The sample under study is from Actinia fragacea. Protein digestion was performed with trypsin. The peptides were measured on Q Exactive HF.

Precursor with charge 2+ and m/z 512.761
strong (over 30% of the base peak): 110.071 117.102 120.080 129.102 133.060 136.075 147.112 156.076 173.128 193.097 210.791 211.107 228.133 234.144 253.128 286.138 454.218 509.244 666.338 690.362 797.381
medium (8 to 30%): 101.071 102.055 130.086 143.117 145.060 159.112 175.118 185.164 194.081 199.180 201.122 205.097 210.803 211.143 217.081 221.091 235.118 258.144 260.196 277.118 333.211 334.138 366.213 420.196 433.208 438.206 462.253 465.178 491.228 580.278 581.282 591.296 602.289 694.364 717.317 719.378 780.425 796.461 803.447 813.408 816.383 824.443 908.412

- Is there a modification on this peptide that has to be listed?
  No modification to report.

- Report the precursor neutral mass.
  1023.507 Da. Working: subtract the proton mass 1.00728 from the m/z, then multiply by 2.

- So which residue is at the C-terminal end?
  The residue is lysine (K).

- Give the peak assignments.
  147.112 y1 +K; 234.144 y2 +S; 333.211 y3 +V; 462.253 y4 +E; 666.338 y6 +GF; 797.381 y7 +M; 228.133 b2 +VQ; 129.102 y1-H2O; 130.086 y1-NH3; 908.412 y8-NH3; 454.218 y8-H2O 2+; 211.107 b2-NH3; 334.138 internal GFE; 433.208 internal GFEV; 465.178 internal MGFE; 101.071 immonium Q; 102.055 immonium E; 120.080 immonium F

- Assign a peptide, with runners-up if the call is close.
  #1 VQMGFEVSK (prob. 99%)